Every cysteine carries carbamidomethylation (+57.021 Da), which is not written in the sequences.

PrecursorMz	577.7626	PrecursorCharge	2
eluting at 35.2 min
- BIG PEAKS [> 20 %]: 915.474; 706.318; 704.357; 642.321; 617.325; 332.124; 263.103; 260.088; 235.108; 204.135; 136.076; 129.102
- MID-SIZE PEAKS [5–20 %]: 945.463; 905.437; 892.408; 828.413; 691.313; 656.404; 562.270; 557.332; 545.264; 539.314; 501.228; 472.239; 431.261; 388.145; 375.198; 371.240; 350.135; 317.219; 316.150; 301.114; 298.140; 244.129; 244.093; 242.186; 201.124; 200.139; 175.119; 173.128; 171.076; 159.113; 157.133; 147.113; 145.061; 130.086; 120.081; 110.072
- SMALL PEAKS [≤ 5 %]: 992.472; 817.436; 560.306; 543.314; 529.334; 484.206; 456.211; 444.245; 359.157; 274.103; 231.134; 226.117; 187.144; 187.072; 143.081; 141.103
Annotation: {"175.12": "y1", "706.32": "y6", "263.10": "b2", "350.14": "b3", "545.26": "y5-CH4SO", "642.32": "y6-CH4SO", "332.12": "b3-H2O", "235.11": "a2", "120.08": "F immonium"}
ID: DFSVPSEM(ox)AR, good, 90%
PTMs: oxidation on M8
Formula: C48H75N13O18S
Calculated monoisotopic mass: 1153.5074 Da
Precursor mass error: +2.8 ppm
Residues whose order the peaks leave open: D1-F2, P5-A9

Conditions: Proteins were cut into peptides with trypsin. The instrument was Q Exactive.